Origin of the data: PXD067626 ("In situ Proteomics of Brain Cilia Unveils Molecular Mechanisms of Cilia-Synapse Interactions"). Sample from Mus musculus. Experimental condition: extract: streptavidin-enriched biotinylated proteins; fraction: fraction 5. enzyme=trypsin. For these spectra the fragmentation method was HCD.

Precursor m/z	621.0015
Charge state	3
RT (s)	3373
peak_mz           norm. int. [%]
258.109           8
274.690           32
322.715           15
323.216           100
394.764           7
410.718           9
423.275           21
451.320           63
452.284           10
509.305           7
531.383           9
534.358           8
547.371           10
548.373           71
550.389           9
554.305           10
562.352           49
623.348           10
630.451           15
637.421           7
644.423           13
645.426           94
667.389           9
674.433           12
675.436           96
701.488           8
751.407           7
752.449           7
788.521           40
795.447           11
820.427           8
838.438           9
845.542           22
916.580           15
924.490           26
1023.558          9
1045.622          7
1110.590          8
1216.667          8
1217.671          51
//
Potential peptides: {"(tmtpro)-FGNQSVEQIEHLR": "very likely, 90%"}
Mods: a TMTpro tag on the N-terminus | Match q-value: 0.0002 | From protein: TBC1 domain family member 8 (Tbc1d8, Q9Z1A9) | Order not shown by the fragments: E10-R13
What each peak is: 924.490 y7, 795.447 y6, 554.305 y4, 452.284 b1, 623.348 b3, 1023.558 y8, 838.438 b5, 667.389 y5, 1110.590 y9, 820.427 b5-H2O, 509.305 b2, 751.407 b4